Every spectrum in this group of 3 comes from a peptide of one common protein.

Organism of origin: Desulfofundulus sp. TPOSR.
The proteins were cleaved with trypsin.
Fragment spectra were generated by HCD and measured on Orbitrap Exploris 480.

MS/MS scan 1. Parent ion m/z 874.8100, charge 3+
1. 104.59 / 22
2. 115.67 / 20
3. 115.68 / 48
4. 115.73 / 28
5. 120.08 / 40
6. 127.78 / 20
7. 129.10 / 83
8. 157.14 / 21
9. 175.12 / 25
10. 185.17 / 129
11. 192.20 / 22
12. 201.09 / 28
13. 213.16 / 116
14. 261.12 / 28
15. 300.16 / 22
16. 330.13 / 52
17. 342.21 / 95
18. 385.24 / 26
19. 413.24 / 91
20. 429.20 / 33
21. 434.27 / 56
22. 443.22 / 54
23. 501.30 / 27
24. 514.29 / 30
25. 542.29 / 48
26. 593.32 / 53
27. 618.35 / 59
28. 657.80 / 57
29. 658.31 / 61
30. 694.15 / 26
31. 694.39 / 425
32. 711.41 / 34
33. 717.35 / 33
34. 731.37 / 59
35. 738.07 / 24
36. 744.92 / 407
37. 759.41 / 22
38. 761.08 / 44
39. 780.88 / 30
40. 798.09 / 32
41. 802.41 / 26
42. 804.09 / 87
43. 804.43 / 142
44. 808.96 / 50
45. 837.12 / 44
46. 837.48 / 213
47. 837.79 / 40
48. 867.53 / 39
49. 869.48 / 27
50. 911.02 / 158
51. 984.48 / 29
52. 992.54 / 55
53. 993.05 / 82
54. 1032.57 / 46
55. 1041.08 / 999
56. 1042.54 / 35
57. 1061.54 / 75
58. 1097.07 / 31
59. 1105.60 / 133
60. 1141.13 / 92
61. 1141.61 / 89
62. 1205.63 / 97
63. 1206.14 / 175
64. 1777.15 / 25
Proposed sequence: LVEAEPYFGKPGVPGVDRPPTQLR, probability 0.99
Interpreted peaks: imm(F) at 120.08, y1 at 175.12, a2 at 185.17, int EA at 201.09, b2 at 213.16, int PY at 261.12, int VEA at 300.16, int EAE at 330.13, b3 at 342.21, a4 at 385.24, b4 at 413.24, int VEAE at 429.20, y7++ at 434.27, b5 at 542.29, y11++ at 618.35, y6-NH3 at 694.39, y6 at 711.41, y14++ at 744.92, y21+++ at 761.08, b7 at 802.41, y22+++ at 804.09, y22+++ iso1 at 804.43, y15++ at 808.96, y23+++ at 837.12, y16++ at 837.48, y7 at 867.53, y17++ at 911.02, y18++ at 992.54, y18++ iso1 at 993.05, y19-NH3++ at 1032.57, y19++ at 1041.08, y20-NH3++ at 1097.07, y20++ at 1105.60, y21++ at 1141.13, y22++ at 1205.63, y22++ iso1 at 1206.14

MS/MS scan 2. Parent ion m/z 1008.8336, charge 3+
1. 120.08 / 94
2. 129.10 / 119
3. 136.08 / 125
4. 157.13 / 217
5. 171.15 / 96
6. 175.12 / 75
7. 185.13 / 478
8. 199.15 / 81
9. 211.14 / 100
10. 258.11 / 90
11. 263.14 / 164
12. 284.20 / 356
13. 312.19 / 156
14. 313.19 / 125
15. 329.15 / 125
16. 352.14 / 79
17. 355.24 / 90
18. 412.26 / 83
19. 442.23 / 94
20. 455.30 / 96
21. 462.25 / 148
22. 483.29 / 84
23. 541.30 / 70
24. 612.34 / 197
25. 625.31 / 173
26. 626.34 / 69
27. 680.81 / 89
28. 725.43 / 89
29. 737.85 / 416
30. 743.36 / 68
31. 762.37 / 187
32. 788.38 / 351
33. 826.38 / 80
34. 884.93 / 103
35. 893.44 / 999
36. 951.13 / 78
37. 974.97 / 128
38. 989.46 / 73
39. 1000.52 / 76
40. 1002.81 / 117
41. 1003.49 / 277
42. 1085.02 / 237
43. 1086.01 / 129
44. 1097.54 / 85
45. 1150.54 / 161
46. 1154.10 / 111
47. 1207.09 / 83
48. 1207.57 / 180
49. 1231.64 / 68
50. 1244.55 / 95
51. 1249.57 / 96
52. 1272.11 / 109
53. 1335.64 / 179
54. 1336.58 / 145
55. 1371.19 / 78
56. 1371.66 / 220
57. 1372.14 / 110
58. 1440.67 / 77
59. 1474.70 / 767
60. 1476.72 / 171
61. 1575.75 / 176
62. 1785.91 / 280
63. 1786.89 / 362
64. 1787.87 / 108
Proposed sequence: ALVAGAEIMYGYPITPQNEIMHYWTR, probability 0.99
Interpreted peaks: imm(Y) at 136.08, a2 at 157.13, y1 at 175.12, b2 at 185.13, int PI at 211.14, int GAE at 258.11, b3 at 284.20, int PIT at 312.19, int AGAE at 329.15, int MYG at 352.14, b4 at 355.24, b5 at 412.26, a6 at 455.30, y3 at 462.25, b6 at 483.29, b7 at 612.34, y4 at 625.31, y10-NH3++ at 680.81, b8 at 725.43, y11++ at 737.85, y5 at 762.37, y12++ at 788.38, y14-NH3++ at 884.93, y14++ at 893.44, y15++ at 974.97, y7-NH3 at 989.46, precursor-H2O+++ at 1002.81, y16++ at 1003.49, y17++ at 1085.02, y18++ at 1150.54, y19++ at 1207.09, y9 at 1249.57, y22++ at 1335.64, y11 at 1474.70, y12 at 1575.75, y14 at 1785.91

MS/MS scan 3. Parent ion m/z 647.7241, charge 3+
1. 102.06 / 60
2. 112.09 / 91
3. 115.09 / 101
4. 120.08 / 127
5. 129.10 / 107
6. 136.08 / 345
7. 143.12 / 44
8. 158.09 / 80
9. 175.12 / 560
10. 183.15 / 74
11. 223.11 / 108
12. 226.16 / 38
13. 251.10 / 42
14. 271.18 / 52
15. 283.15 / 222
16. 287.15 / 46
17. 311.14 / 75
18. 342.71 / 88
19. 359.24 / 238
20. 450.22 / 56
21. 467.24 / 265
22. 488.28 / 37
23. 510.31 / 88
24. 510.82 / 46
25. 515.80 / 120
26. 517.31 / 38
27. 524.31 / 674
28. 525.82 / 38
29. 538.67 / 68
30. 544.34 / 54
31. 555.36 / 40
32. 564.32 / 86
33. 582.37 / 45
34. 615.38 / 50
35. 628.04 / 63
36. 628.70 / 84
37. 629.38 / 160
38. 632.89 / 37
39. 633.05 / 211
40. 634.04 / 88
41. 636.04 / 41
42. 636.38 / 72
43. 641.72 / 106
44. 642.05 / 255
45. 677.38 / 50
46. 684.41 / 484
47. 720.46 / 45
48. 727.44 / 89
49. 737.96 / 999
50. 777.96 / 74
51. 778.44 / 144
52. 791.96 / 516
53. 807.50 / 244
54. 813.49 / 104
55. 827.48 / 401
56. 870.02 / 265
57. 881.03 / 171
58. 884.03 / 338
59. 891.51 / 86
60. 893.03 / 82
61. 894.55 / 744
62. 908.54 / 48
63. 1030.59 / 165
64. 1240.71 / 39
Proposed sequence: YFRPITLRPLPVEAIR, probability 0.99
Interpreted peaks: imm(E) at 102.06, imm(R-NH3) at 112.09, imm(F) at 120.08, imm(Y) at 136.08, y1-NH3 at 158.09, y1 at 175.12, y2-NH3 at 271.18, a2 at 283.15, b2 at 311.14, y6++ at 342.71, y3 at 359.24, b3-NH3 at 450.22, b3 at 467.24, y4 at 488.28, b8-NH3++ at 515.80, y9-NH3++ at 517.31, b8++ at 524.31, y9++ at 525.82, y14+++ at 544.34, b9-NH3++ at 564.32, y10++ at 582.37, b10++ at 629.38, y11++ at 632.89, precursor-H2O+++ at 641.72, precursor-NH3+++ at 642.05, b5 at 677.38, y6 at 684.41, b12++ at 727.44, y13++ at 737.96, b13++ at 791.96, y14-NH3++ at 807.50, b14++ at 827.48, y15-NH3++ at 881.03, b15++ at 884.03, b7 at 891.51, y8 at 894.55, b8-NH3 at 1030.59, b10-NH3 at 1240.71

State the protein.
2-oxoglutarate ferredoxin oxidoreductase subunit alpha (SAMN02745219_02100, A0A1M6HUB1, Desulfofundulus thermosubterraneus).

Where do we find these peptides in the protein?
ALVAGAEIMYGYPITPQNEIMHYWTR (24-49), LVEAEPYFGKPGVPGVDRPPTQLR (198-221), YFRPITLRPLPVEAIR (289-304).

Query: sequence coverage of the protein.
66 of 362 residues (18%).